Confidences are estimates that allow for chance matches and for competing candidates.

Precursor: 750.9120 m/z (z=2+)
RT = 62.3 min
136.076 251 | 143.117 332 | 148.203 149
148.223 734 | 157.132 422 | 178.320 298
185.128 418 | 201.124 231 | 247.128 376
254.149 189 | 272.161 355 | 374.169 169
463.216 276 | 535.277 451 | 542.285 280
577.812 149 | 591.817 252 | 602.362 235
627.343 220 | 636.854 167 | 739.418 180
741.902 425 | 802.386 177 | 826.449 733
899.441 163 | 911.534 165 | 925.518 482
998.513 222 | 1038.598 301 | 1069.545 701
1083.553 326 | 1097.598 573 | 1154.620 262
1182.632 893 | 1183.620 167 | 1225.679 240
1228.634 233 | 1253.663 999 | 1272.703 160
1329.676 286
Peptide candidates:
1. EVYALVSHGLLSGR (99%)
Formula: C67H109N19O20
Share of listed intensity explained: 26%
Backbone bonds with an ion: 6 of 13
Neutral mass: 1499.809 Da
Marked peaks: 136.076 immonium Y; 201.124 a2; 374.169 b3-H2O; 463.216 b4; 602.362 y6; 636.854 y12(2+); 739.418 y7; 741.902 parent-H2O(2+); 826.449 y8; 925.518 y9; 1038.598 y10; 1272.703 y12

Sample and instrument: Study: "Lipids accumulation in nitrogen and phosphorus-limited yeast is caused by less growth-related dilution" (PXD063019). Species listed for the study: Yarrowia lipolytica and Rhodotorula toruloides. Recorded for this sample: strain: IFO0880; material: cells; method: label-free data-dependent acquisition, Orbitrap Fusion Lumos. The proteins were cleaved with trypsin. Method used for fragmentation: HCD.